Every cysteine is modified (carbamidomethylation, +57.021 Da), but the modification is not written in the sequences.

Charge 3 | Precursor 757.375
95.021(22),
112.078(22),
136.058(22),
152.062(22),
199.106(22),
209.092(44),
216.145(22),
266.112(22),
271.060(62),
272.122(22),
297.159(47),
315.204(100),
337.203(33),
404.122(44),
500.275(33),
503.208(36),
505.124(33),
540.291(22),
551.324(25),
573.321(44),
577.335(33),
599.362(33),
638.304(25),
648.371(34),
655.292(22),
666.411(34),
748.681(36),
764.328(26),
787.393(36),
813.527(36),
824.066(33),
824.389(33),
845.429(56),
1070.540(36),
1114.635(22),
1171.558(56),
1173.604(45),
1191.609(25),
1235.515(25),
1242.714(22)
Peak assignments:
y3	315.204
y6	599.362
b5	500.275
b11	1191.609
ID: TTPSIIAYTQDGET[+79.9663]LVGQPAK
Probability correct: 40%
Observed mass: 2269.103 Da

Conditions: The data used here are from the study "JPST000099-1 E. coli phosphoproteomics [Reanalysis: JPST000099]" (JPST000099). Organism: Escherichia coli. Sample conditions: extract: phosphopeptide enrichment. The digesting enzyme was trypsin. What were the spectra measured on? TripleTOF 5600.